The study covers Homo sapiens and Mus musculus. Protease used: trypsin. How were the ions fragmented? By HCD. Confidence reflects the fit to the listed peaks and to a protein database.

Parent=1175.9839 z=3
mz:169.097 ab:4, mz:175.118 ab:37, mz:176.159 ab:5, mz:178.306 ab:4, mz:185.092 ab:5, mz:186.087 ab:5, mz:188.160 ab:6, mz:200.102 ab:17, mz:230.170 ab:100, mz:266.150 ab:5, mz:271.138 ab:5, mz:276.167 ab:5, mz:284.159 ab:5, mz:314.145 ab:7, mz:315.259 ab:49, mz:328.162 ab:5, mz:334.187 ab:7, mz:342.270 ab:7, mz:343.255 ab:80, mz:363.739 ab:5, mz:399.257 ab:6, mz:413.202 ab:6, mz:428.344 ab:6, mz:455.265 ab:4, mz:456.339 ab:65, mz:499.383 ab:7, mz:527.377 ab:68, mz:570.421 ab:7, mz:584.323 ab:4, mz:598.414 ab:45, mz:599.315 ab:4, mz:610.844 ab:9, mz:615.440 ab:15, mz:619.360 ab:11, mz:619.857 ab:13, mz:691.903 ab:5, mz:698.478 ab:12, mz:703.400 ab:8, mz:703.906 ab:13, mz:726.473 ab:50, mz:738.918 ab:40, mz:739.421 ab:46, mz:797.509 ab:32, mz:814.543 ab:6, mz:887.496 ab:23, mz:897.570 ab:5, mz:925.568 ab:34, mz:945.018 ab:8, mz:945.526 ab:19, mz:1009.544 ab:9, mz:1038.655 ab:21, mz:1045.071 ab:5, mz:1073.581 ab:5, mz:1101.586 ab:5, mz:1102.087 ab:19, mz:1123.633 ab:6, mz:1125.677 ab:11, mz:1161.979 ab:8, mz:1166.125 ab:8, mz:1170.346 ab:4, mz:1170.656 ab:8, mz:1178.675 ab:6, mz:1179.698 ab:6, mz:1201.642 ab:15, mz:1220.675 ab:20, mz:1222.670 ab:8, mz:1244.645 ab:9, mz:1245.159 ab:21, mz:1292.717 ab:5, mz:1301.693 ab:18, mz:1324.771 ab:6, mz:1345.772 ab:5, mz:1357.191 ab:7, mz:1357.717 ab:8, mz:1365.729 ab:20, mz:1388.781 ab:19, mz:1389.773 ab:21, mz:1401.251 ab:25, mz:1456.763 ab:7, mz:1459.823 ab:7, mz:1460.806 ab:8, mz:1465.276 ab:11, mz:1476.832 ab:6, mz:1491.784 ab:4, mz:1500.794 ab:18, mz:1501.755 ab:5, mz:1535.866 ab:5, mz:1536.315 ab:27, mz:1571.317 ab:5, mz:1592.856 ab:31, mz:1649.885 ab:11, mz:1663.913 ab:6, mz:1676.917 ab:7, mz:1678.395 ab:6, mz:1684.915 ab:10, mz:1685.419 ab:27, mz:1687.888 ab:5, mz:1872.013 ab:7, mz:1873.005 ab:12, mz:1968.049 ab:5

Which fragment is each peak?
175.118 -> y1, 276.167 -> y2, 887.496 -> y8, 619.360 -> y11^2, 703.400 -> y13^2, 1476.832 -> y14, 738.918 -> y14^2, 945.018 -> y18^2, 1101.586 -> y22^2, 1244.645 -> y25^2, 343.255 -> b1, 456.339 -> b2, 527.377 -> b3, 598.414 -> b4, 726.473 -> b5, 797.509 -> b6, 925.568 -> b7, 1038.655 -> b8, 1125.677 -> b9, 1324.771 -> b11, 1123.633 -> y10-NH3, 1220.675 -> y11-NH3, 610.844 -> y11-NH3^2, 1872.013 -> y18-NH3, 1491.784 -> y30-NH3^2, 1179.698 -> b10-NH3, 315.259 -> a1, 428.344 -> a2, 499.383 -> a3, 570.421 -> a4, 698.478 -> a5, 897.570 -> a7, 169.097 -> int. AP, 185.092 -> int. PS, 186.087 -> int. QG, 200.102 -> int. AQ, 266.150 -> int. PAP, 271.138 -> int. AAQ, 284.159 -> int. PSV, 314.145 -> int. AQGG, 328.162 -> int. QAQ, 413.202 -> int. PSVE, 230.170 -> tag ion, 619.857 -> y11^2 iso1, 703.906 -> y13^2 iso1, 739.421 -> y14^2 iso1, 1873.005 -> y18-NH3 iso1

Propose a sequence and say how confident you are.
1) (tmt)-ILAAQAQLSAQGGAQPSVEAPAPPRPTATQLTR (confidence 99%)